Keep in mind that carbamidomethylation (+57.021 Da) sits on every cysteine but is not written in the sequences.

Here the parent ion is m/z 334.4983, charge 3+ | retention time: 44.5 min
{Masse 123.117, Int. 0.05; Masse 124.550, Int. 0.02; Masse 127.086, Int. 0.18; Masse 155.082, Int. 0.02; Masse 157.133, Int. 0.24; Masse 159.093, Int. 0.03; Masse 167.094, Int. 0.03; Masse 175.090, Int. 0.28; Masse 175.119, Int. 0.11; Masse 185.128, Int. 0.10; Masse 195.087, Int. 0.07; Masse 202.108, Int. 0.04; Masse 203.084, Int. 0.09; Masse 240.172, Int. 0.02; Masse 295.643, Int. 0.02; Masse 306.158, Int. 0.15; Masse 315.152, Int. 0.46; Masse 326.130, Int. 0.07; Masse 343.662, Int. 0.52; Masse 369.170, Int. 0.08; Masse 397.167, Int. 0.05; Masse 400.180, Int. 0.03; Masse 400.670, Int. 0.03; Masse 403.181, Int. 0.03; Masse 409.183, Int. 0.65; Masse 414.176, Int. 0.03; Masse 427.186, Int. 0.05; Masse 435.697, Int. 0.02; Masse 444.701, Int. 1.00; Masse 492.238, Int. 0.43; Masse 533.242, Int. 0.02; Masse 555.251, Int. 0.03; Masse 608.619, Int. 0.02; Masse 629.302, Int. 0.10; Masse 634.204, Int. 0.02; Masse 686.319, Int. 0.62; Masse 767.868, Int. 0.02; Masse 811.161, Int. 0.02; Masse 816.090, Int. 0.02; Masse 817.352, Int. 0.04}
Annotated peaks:
175.12	y1 +R
306.16	y2 +M
492.24	y3 +W
629.30	y4 +H
315.15	y4++
686.32	y5 +G
343.66	y5++
817.35	y6 +M
409.18	y6++
444.70	y7++ +A
185.13	b2 +LA
400.67	y6-NH3++
157.13	a2
167.09	int(GH-CO)
175.09	int(AM-CO)
195.09	int(GH)
203.08	int(AM)
326.13	int(MGH)
397.17	int(AMGH)
159.09	imm W
Best candidate: LAMGHWMR (99%)
Monoisotopic mass: 1000.4735 Da; Error: -0.4 ppm; Explained intensity: 87%; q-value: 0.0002; Protein's organism: Schizosaccharomyces pombe; Neutral mass: 1000.473 Da

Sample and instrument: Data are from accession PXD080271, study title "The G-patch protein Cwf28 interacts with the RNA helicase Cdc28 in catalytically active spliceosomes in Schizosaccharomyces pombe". The sample derives from Schizosaccharomyces pombe. Recorded for this sample: strain: h- cwf28-TAP::KanMX4; genotype: Cwf28 C-terminally TAP-tagged; material: tandem affinity purification eluate from cells; treatment: bait: Cwf28-TAP; medium: YE + 5S, 32 °C; extract: tandem affinity purification, tryptic digest. Peptides were generated by digestion with trypsin. MS2 spectra: HCD, acquired on LTQ Orbitrap Elite.